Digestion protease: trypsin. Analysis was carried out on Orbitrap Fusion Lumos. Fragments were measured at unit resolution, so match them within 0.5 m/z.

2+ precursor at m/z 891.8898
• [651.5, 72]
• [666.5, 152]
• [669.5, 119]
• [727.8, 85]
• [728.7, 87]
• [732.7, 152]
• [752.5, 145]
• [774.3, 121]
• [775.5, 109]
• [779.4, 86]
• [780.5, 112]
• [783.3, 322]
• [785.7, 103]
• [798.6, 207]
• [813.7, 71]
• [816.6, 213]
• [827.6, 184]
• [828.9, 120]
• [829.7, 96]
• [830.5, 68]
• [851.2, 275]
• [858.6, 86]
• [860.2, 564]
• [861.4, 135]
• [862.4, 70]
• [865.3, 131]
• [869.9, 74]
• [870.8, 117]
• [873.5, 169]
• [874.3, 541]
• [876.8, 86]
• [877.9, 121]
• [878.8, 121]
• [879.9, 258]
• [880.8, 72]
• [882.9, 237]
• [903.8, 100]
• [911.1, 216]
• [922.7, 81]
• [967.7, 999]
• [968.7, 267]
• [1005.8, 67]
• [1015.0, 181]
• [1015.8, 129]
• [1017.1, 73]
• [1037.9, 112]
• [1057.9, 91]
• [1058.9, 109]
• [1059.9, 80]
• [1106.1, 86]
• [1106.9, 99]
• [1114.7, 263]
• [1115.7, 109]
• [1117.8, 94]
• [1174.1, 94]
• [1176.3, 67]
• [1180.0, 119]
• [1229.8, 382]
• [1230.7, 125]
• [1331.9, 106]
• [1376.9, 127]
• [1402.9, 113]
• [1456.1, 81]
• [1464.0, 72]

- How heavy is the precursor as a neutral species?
  First m/z − 1.00728, then × 2: 1781.765 Da.

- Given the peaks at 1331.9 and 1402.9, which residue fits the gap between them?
  Taking the difference yields 71.0, in agreement with alanine (A), residue mass 71.0.

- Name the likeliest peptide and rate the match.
  FATSFDM(ox)PGFDVASM(ox)K
Match probability: 99%
Runners-up: n/a

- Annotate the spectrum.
  666.5	y6
813.7	y7
967.7	y9
1114.7	y10
1229.8	y11
1376.9	y12
1464.0	y13
732.7	y13++
783.3	y14++
669.5	b6
816.6	b7
1331.9	b12
1402.9	b13
651.5	b6-H2O
798.6	b7-H2O
968.7	y9 isotope
1115.7	y10 isotope
1230.7	y11 isotope

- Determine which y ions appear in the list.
  y6, y7, y9, y10, y11, y12, y13 and y14.

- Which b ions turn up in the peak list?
  b6, b7, b12 and b13.

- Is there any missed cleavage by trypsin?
  It has none.